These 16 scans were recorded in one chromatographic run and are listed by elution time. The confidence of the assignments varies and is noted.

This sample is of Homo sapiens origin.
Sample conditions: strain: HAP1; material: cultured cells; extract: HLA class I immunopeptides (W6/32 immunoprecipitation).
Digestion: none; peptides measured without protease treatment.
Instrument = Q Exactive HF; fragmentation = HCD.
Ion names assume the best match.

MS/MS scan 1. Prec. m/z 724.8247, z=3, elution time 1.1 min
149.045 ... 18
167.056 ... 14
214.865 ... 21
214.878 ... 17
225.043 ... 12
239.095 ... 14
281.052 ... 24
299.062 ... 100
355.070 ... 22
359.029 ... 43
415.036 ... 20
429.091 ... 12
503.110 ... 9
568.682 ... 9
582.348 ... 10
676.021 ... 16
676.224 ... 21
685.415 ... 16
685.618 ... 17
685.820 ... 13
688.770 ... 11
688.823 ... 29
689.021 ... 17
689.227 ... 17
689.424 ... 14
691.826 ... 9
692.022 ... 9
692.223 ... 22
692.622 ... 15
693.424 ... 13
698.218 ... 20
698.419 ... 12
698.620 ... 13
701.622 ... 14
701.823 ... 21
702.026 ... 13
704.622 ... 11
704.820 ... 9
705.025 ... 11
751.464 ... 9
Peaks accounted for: none
Peptide: none found
Precursor neutral mass: 2171.452 Da

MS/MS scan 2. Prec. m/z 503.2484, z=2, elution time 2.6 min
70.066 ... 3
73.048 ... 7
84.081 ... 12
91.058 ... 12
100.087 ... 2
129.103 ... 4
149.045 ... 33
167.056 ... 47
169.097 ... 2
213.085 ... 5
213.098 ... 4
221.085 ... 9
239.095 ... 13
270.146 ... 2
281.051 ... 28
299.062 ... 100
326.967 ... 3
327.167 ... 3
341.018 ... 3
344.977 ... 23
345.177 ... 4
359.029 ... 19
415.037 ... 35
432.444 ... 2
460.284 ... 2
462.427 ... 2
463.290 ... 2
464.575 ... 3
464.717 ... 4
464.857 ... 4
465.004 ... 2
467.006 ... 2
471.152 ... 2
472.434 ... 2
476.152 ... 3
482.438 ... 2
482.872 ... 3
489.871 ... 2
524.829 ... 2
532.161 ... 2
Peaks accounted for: none
Peptide: no reliable match
Precursor neutral mass: 1004.482 Da

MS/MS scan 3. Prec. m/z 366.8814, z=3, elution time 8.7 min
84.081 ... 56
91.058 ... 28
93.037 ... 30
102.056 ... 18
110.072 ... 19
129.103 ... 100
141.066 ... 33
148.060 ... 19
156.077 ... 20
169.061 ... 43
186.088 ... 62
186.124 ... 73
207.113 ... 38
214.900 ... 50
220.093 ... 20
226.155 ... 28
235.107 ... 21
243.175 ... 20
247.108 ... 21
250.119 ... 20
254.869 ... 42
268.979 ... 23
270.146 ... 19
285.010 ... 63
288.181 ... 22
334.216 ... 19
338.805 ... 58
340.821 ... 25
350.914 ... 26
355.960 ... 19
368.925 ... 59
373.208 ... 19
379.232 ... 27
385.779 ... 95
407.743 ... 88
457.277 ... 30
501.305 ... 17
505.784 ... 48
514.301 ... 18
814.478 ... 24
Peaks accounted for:
ion	m/z
Imm-K-NH3	84.08
Imm-E	102.06
y1	148.06
b2-NH3	169.06
b2	186.09
y3	373.21
y7^2	379.23
y8^2	407.74
y9^2	457.28
y4	501.31
y10-NH3^2	505.78
y10^2	514.30
y8	814.48
Peptide: ANVGAGKKPKE (almost certain, 99%)
PTMs: none | Precursor neutral mass: 1097.622 Da | Stretches of unproven order: A5-K7, P9-K10

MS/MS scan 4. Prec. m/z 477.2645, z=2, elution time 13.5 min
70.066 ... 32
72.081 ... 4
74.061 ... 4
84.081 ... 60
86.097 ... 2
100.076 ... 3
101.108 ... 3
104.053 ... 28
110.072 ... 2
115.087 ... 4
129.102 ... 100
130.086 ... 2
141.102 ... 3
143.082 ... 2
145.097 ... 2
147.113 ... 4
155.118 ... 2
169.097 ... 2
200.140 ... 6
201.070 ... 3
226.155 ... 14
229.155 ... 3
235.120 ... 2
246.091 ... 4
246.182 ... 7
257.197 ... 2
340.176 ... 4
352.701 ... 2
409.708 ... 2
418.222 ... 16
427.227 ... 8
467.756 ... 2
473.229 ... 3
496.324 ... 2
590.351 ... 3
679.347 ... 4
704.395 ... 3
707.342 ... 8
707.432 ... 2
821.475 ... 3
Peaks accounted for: none
Peptide: no peptide assigned
Precursor neutral mass: 952.514 Da

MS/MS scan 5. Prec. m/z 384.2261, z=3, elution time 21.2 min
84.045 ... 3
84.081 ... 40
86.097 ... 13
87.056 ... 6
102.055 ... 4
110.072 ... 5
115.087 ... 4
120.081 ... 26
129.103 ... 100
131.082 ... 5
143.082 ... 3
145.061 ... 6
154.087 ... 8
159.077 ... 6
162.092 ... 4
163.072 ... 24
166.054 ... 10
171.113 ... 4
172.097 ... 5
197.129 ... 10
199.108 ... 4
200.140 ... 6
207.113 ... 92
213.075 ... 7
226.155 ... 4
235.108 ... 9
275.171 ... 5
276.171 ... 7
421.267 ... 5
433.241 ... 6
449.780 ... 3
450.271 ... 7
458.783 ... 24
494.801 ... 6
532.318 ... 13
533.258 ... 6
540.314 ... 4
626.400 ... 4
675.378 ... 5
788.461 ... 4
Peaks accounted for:
ion	m/z
Imm-K-NH3	84.08
Imm-L/I	86.10
Imm-N	87.06
int AA-CO	115.09
Imm-F	120.08
int AS-CO	131.08
int AA	143.08
y2-H2O	145.06
int AS	159.08
y2	163.07
int KA	200.14
a2	207.11
b2	235.11
int FK	276.17
y5	433.24
y9-H2O^2	449.78
y9^2	458.78
b9^2	494.80
y10^2	532.32
y7	675.38
y8	788.46
Peptide: SFKLNKKAASG (almost certain, 98%)
PTMs: none | Precursor neutral mass: 1149.656 Da | Stretches of unproven order: N5-K6, K7-A9, S10-G11

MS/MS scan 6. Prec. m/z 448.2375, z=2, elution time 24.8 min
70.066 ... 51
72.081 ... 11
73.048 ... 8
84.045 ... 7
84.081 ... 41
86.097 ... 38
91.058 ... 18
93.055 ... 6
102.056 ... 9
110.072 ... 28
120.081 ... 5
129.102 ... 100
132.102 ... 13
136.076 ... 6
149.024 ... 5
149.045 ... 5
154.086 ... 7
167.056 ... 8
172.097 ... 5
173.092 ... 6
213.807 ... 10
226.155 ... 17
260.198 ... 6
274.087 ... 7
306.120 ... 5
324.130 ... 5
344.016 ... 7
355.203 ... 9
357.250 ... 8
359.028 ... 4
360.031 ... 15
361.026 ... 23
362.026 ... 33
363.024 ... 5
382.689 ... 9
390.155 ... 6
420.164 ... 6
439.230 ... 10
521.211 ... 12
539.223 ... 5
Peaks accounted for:
ion	m/z
Imm-P	70.07
Imm-E-H2O	84.05
Imm-K-NH3	84.08
Imm-L/I	86.10
a1	102.06
Imm-H	110.07
y1	132.10
y2	260.20
b3-H2O	306.12
b3	324.13
y6^2	355.20
y3	357.25
b7^2	382.69
b4-H2O	420.16
p-H2O^2	439.23
b5-H2O	521.21
b5	539.22
Peptide: EGHNTPKL (highly likely, 85%)
PTMs: none | Precursor neutral mass: 894.460 Da | Stretches of unproven order: E1-G2, N4-T5

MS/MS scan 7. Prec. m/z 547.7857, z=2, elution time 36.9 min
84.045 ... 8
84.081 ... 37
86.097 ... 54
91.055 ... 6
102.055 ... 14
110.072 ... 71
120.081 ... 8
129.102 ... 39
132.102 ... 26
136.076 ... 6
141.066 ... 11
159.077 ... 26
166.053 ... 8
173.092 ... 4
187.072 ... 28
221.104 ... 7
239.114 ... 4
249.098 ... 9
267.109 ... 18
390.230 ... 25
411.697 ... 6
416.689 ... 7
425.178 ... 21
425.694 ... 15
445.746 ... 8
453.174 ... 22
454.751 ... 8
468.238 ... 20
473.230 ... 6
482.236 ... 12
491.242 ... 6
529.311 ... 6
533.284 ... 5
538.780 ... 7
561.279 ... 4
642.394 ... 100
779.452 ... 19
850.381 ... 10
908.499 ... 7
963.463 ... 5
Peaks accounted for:
ion	m/z
Imm-E-H2O	84.05
Imm-L/I	86.10
Imm-E	102.06
Imm-H	110.07
y1	132.10
a2	159.08
b2	187.07
int EH-CO	239.11
int EH-H2O	249.10
int EH	267.11
y7^2	390.23
b8-H2O^2	416.69
a4	425.18
b8^2	425.69
y8-H2O^2	445.75
b4	453.17
y8^2	454.75
b9-H2O^2	473.23
b9^2	482.24
p-H2O^2	538.78
y6	642.39
y7	779.45
b8	850.38
y8	908.50
b9	963.46
Peptide: GEEHPRGSIL (almost certain, 99%)
PTMs: none | Precursor neutral mass: 1093.557 Da | Stretches of unproven order: G1-E2, P5-S8

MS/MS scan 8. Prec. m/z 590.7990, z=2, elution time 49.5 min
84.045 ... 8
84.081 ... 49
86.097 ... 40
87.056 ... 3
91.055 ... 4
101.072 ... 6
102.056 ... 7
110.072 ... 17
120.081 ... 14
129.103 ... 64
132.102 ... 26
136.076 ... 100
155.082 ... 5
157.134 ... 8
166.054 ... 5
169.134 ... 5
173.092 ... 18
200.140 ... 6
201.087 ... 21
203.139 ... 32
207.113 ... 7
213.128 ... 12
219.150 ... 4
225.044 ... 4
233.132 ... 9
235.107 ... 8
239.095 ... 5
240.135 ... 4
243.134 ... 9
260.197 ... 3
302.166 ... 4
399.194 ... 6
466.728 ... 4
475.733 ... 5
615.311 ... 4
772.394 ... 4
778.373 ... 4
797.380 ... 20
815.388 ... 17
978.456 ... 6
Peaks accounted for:
ion	m/z
Imm-E-H2O	84.05
Imm-K-NH3	84.08
Imm-L/I	86.10
Imm-E	102.06
y1	132.10
Imm-Y	136.08
a2	173.09
int AK	200.14
b2	201.09
y2	203.14
int YA-CO	207.11
int YA	235.11
b9-H2O^2	399.19
b9-H2O	797.38
b9	815.39
b10	978.46
Peptide: AEAKAGEGTYAL (highly likely, 90%)
PTMs: none | Precursor neutral mass: 1179.583 Da | Stretches of unproven order: A1-E2, A3-T9

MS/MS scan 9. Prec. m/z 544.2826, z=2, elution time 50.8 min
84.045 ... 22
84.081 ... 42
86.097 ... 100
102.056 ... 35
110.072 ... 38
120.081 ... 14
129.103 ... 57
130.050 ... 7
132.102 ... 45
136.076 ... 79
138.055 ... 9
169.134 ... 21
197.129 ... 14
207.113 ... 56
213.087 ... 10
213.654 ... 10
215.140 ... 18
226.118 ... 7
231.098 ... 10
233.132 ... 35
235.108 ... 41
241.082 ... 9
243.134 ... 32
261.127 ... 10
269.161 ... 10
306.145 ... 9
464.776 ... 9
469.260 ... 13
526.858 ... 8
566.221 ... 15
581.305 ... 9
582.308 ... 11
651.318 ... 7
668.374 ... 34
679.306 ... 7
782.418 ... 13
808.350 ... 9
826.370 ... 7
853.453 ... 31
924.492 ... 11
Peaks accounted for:
ion	m/z
Imm-L/I	86.10
y1	132.10
Imm-Y	136.08
a2	207.11
int PD	213.09
b2	235.11
b3	306.15
y6	668.37
y7	782.42
y8	853.45
y9	924.49
Peptide: YAANPRPDAL (highly likely, 95%)
PTMs: none | Precursor neutral mass: 1086.551 Da | Stretches of unproven order: P5-A9

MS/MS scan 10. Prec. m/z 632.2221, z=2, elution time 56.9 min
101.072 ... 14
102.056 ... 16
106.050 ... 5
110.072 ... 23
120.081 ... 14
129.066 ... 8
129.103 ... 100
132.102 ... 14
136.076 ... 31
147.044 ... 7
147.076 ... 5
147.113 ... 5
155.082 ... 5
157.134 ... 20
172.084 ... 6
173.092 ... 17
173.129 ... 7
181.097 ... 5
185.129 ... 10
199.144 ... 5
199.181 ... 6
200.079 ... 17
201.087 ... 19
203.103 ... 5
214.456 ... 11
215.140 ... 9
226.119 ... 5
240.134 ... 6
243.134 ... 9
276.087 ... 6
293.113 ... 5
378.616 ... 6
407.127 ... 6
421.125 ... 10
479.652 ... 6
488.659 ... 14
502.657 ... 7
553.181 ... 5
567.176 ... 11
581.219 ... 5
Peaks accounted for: none
Peptide: unidentified
Precursor neutral mass: 1262.430 Da

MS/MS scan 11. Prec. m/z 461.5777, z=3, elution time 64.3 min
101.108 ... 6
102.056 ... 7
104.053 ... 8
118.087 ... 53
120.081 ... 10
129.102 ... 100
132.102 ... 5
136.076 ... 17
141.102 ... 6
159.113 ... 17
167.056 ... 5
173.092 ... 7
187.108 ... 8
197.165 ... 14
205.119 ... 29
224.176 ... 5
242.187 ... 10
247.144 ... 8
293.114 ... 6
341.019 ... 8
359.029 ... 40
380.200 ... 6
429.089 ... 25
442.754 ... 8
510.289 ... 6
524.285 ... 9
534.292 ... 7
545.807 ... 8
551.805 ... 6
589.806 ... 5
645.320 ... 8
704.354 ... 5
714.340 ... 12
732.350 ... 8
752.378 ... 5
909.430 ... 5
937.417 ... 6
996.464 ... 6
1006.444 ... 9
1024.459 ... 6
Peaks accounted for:
ion	m/z
a1	101.11
Imm-E	102.06
Imm-M	104.05
y1	118.09
Imm-Y	136.08
y2-H2O	187.11
y2	205.12
b2-H2O	224.18
b2	242.19
b7^2	442.75
b8^2	524.29
b4	534.29
b9^2	589.81
int PPRYM	645.32
int PPRYMS	732.35
y6	752.38
Peptide: KIYEPPRYMSV (almost certain, 99%)
PTMs: none | Precursor neutral mass: 1381.711 Da | Stretches of unproven order: K1-I2, Y3-E4, P6-R7

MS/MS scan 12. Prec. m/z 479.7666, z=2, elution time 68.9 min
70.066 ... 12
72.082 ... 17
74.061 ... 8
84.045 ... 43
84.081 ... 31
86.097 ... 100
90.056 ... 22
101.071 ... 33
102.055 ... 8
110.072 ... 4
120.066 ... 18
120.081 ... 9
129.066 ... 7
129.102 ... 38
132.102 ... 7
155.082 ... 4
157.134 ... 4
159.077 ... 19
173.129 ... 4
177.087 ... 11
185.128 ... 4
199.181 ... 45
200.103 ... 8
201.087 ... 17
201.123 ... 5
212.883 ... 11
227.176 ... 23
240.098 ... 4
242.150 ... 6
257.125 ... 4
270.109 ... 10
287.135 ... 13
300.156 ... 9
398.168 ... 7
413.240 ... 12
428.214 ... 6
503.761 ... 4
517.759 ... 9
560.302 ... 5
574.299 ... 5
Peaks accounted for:
ion	m/z
Imm-T	74.06
Imm-Q-NH3	84.05
Imm-L/I	86.10
Imm-Q	101.07
y1-H2O	102.06
y1	120.07
int LA-CO	157.13
y2-H2O	159.08
y2	177.09
int LA	185.13
a2	199.18
b2	227.18
int IQ	242.15
int QQ	257.13
y3-H2O	287.14
int LAD	300.16
b4	413.24
int ADIQ	428.21
Peptide: LLADIQQGT (highly likely, 85%)
PTMs: none | Precursor neutral mass: 957.519 Da | Stretches of unproven order: A3-D4, I5-Q7

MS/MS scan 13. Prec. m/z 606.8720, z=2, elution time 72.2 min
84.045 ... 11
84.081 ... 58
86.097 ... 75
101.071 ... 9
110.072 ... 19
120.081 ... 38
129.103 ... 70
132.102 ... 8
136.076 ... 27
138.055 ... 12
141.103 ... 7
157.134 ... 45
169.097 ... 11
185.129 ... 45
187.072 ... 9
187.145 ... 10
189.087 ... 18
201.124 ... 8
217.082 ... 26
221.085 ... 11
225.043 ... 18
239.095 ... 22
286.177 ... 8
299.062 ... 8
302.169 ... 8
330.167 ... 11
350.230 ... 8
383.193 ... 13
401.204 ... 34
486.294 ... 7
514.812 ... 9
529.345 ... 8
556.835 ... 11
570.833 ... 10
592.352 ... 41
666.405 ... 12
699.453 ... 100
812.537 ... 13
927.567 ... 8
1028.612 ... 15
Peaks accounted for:
ion	m/z
Imm-K-NH3	84.08
Imm-L/I	86.10
a2	157.13
b2	185.13
int TD-CO	189.09
int SL	201.12
int TD	217.08
b3	286.18
int LTD	330.17
y6^2	350.23
b4-H2O	383.19
b4	401.20
y9^2	514.81
y6	699.45
y7	812.54
y8	927.57
y9	1028.61
Peptide: ALTDIPSLRKV (highly likely, 90%)
PTMs: none | Precursor neutral mass: 1211.729 Da | Stretches of unproven order: A1-L2, P6-V11

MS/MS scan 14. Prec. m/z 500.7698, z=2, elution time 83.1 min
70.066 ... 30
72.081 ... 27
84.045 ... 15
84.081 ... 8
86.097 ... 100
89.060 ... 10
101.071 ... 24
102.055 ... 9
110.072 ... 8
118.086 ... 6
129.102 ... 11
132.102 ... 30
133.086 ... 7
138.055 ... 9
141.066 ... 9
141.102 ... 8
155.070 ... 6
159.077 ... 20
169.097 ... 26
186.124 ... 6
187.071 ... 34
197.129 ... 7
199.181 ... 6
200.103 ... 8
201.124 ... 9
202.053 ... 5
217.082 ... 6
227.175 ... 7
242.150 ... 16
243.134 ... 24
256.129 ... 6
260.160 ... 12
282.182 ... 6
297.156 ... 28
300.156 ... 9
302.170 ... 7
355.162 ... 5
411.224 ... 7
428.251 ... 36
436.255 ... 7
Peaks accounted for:
ion	m/z
Imm-P	70.07
Imm-V	72.08
Imm-E-H2O	84.05
Imm-L/I	86.10
Imm-Q	101.07
Imm-E	102.06
y1	132.10
int PA-CO	141.10
a2	159.08
int PA	169.10
b2	187.07
int VP	197.13
int AQ	200.10
int LS	201.12
y2-H2O	242.15
y2-NH3	243.13
y2	260.16
int PAQ	297.16
b3	300.16
y4-NH3	411.22
y4	428.25
Peptide: GELSSVPAQL (highly likely, 90%)
PTMs: none | Precursor neutral mass: 999.525 Da | Stretches of unproven order: G1-E2, S4-V6, P7-A8

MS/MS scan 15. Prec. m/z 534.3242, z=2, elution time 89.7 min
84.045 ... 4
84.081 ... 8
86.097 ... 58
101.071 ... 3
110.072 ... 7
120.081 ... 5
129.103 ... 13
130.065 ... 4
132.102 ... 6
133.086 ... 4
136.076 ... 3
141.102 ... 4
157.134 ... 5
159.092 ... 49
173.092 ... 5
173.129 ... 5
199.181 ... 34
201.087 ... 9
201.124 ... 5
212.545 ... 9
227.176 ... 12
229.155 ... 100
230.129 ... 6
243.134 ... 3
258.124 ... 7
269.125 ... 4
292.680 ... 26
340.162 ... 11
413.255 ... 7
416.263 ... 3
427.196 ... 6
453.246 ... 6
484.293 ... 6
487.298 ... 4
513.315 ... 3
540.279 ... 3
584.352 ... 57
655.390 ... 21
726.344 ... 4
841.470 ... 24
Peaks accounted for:
ion	m/z
Imm-L/I	86.10
Imm-W	159.09
a2	199.18
b2	227.18
int WA-CO	230.13
int WA	258.12
y6^2	292.68
b3	413.26
y4	416.26
b4	484.29
y5	487.30
y6	584.35
y7	655.39
y8	841.47
Peptide: LLWAPAAVRA (highly likely, 95%)
PTMs: none | Precursor neutral mass: 1066.634 Da | Stretches of unproven order: A7-A10

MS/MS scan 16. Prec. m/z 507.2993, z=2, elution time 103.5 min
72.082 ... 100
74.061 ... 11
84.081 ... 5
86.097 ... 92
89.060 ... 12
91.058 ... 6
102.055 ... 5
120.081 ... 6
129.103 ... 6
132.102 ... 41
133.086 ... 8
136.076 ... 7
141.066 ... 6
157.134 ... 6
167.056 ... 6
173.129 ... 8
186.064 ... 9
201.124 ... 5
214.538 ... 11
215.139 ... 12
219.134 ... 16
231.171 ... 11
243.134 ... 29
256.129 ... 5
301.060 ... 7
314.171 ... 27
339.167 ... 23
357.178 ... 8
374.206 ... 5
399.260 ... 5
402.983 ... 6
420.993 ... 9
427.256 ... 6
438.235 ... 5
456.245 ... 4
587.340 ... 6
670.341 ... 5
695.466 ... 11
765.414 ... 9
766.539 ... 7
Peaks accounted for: none
Peptide: no peptide assigned
Precursor neutral mass: 1012.584 Da